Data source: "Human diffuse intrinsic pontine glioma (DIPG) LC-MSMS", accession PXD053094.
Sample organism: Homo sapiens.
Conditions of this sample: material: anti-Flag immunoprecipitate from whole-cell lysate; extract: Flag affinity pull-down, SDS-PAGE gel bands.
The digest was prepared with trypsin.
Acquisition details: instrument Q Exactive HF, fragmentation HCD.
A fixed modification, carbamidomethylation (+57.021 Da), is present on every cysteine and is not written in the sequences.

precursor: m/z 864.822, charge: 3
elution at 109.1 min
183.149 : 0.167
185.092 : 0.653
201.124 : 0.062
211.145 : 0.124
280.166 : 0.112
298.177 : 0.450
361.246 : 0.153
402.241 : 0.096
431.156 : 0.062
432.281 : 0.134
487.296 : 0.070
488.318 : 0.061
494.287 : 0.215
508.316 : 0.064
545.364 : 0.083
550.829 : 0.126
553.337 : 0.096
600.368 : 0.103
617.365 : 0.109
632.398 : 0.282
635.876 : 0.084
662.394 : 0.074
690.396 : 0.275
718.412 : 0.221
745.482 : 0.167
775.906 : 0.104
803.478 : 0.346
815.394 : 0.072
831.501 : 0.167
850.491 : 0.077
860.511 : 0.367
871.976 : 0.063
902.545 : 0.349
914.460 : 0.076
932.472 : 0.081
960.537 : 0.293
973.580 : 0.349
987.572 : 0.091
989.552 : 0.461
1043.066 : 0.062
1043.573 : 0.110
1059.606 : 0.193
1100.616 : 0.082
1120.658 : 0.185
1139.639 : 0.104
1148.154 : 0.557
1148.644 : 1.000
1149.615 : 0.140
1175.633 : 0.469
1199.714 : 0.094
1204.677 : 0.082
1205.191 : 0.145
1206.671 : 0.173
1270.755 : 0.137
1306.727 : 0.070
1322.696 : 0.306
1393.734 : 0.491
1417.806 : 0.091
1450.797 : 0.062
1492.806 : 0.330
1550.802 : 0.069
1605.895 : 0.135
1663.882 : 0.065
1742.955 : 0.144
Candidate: SPLPLTLQHLVAFWEDISLATIK (99%)
Chemical formula: C123H194N28O33; Calculated mass: 2591.4363 Da; Bond coverage: 16 of 22; Taxon: Homo sapiens
Ion assignments:
183.149: PL-CO internal
185.092: b2
201.124: IS internal
211.145: PL internal
280.166: b3-H2O
298.177: b3
361.246: y3
431.156: WED internal
432.281: y4
494.287: b9++
508.316: b5
545.364: y5
550.829: b10++
553.337: PLTLQ internal
600.368: b11++
632.398: y6
635.876: b12++
690.396: PLTLQH internal
745.482: y7
850.491: b8
860.511: y8
871.976: y15++
987.572: b9
989.552: y9
1043.066: y18++
1043.573: y18++ M+1
1139.639: y20-NH3++
1148.154: y20++
1175.633: y10
1199.714: b11
1204.677: y21++
1270.755: b12
1322.696: y11
1393.734: y12
1417.806: b13
1492.806: y13
1605.895: y14
1742.955: y15